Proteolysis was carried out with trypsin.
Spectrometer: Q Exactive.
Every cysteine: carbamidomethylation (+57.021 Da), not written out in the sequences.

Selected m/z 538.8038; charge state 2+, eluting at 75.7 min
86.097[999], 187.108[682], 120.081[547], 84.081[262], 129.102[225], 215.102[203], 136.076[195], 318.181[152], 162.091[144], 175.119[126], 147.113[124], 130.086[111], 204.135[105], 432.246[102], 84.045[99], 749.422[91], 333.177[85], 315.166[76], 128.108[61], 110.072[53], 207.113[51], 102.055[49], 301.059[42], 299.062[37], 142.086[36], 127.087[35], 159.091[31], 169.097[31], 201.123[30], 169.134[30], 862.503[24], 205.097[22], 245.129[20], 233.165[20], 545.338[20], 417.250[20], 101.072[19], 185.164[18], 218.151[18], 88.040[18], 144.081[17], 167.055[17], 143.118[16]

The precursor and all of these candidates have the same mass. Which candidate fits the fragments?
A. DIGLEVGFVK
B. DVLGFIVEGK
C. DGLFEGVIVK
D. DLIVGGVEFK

B, peptide DVLGFIVEGK.

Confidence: secure, 99%
Marked peaks: imm. E-H2O 84.045, imm. K-NH3 84.081, imm. L/I 86.097, a1 88.040, imm. E 102.055, imm. F 120.081, y1-H2O 129.102, y1-NH3 130.086, y1 147.113, a2 187.108, y2 204.135, internal-GF 205.097, b2 215.102, y3-H2O 315.166, internal-LGF 318.181, y3 333.177, internal-VLGF 417.250, y4 432.246, y7 749.422, y8 862.503